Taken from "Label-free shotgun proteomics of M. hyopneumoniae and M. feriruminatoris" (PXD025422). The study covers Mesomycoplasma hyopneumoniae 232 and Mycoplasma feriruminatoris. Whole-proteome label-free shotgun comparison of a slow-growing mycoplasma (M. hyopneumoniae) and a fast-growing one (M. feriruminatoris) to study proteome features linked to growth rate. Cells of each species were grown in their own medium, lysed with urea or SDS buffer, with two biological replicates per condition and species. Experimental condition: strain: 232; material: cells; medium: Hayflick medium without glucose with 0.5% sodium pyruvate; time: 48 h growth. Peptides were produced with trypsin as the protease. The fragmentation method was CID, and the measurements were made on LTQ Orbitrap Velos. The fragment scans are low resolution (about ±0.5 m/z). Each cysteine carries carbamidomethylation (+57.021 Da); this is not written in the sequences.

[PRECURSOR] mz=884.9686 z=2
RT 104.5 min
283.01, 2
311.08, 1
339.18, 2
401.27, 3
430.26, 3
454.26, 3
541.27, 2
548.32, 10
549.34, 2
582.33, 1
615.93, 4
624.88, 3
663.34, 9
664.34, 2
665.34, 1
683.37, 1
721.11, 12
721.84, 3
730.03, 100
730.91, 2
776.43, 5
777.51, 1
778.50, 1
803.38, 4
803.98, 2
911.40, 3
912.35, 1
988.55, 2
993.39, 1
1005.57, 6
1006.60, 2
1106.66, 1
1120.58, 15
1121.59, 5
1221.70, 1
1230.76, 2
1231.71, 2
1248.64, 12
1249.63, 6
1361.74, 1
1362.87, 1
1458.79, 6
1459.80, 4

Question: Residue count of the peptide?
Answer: 14 residues in total.

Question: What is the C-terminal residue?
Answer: Arginine, R.

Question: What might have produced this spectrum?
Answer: YFPIQDQTIDFLIR, very high, 99%

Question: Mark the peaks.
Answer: 401.27 (y3), 548.32 (y4), 663.34 (y5), 776.43 (y6), 1005.57 (y8), 1120.58 (y9), 1248.64 (y10), 624.88 (y10²⁺), 1458.79 (y12), 730.03 (y12²⁺), 803.38 (y13²⁺), 311.08 (b2), 430.26 (y7-H2O²⁺), 1231.71 (y10-NH3), 615.93 (y10-H2O²⁺), 721.11 (y12-H2O²⁺), 549.34 (y4 isotope), 664.34 (y5 isotope), 777.51 (y6 isotope), 1006.60 (y8 isotope), 1121.59 (y9 isotope), 1249.63 (y10 isotope), 1459.80 (y12 isotope)

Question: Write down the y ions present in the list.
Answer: y3, y4, y5, y6, y8, y9, y10, y12 and y13.